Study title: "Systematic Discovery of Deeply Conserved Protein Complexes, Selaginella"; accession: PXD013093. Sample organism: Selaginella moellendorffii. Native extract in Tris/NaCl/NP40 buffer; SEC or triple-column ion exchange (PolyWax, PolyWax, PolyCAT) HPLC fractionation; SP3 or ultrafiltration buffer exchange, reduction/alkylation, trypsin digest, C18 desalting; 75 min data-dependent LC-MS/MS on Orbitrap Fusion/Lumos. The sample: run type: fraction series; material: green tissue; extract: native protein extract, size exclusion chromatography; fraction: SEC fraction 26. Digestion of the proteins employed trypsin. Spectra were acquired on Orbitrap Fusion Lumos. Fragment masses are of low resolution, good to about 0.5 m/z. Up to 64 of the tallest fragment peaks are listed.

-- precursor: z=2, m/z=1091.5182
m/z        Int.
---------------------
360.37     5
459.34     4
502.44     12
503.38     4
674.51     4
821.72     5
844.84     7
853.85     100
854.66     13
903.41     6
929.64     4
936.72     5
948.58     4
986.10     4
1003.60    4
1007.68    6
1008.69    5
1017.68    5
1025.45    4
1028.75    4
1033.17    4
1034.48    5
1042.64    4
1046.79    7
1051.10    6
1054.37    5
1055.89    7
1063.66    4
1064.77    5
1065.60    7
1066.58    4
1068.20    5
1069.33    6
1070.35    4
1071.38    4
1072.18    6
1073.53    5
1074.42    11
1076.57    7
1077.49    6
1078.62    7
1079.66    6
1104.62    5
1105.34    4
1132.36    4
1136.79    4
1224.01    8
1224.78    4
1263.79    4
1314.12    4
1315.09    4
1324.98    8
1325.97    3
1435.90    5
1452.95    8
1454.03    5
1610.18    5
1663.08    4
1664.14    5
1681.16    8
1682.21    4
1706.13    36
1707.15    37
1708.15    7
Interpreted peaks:
m/z 502.44: y4
m/z 674.51: y6
m/z 821.72: y7
m/z 936.72: y8
m/z 1007.68: y9
m/z 1136.79: y10
m/z 1224.01: y11
m/z 1324.98: y12
m/z 1452.95: y13
m/z 1706.13: y16
m/z 853.85: y16(2+)
m/z 903.41: y17(2+)
m/z 1046.79: b10
m/z 1610.18: b15
m/z 1681.16: b16
m/z 1435.90: y13-NH3
m/z 360.37: b3-H2O
m/z 1028.75: b10-H2O
m/z 1663.08: b16-H2O
m/z 1664.14: b16-NH3
m/z 503.38: y4 13C
m/z 1008.69: y9 13C
m/z 1325.97: y12 13C
m/z 1454.03: y13 13C
m/z 1682.21: b16 13C
m/z 1707.15: y16 13C
Putative peptide: FETVPGVQTSEADFTAPETR (near certain, 99%)
Formula: C95H144N24O35; Calculated monoisotopic mass: 2181.0226 Da; Precursor error: -0.3 ppm; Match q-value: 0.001; From protein: Glycosyltransferase (SELMODRAFT_95938, D8RK33); Position in protein: 72-91